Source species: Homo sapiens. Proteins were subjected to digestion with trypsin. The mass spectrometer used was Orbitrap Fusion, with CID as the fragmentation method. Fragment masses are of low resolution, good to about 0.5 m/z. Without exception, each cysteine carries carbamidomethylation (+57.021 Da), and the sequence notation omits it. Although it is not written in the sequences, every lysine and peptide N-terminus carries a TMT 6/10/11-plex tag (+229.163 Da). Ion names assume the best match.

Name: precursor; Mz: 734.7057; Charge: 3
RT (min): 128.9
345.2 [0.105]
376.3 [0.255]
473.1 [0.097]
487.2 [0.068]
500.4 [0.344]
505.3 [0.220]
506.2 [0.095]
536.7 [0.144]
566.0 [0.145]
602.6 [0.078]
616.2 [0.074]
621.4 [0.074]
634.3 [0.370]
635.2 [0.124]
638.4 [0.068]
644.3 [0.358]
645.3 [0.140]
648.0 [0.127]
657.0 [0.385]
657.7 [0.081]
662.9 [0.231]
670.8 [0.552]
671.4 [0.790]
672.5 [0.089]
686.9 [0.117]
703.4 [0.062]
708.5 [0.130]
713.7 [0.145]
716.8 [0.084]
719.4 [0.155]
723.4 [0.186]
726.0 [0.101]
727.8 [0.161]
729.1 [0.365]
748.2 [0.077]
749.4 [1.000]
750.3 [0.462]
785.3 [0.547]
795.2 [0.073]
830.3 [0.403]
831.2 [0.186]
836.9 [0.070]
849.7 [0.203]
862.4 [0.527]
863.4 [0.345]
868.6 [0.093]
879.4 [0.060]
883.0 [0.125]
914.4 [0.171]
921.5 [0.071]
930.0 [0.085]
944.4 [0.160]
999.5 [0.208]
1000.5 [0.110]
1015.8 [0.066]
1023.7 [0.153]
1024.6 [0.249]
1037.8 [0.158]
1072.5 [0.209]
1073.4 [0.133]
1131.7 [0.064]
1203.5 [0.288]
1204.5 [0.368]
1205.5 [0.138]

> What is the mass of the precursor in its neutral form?
The calculation (m/z − 1.00728) × 3 returns 2201.095 Da.

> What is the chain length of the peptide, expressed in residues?
Residue count: 13.

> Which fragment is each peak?
376.3 (y1), 505.3 (y2), 634.3 (y3), 749.4 (y4), 862.4 (y5), 999.5 (y6), 500.4 (y6 2+), 566.0 (y7 2+), 686.9 (y9 2+), 345.2 (b1), 644.3 (b3), 830.3 (b4), 944.4 (b5), 1072.5 (b6), 536.7 (b6 2+), 1203.5 (b7), 602.6 (b7 2+), 670.8 (b8 2+), 785.3 (b10 2+), 849.7 (b11 2+), 914.4 (b12 2+), 487.2 (y2-H2O), 506.2 (y2 13C), 635.2 (y3 13C), 645.3 (b3 13C), 750.3 (y4 13C), 831.2 (b4 13C), 863.4 (y5 13C), 1000.5 (y6 13C), 1073.4 (b6 13C)

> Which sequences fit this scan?
DWIWNQMHIDEEK
Certainty: 99%

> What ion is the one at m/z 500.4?
m/z 500.4 is identified as y6 2+, representing the last 6 residues (HIDEEK), charge 2+.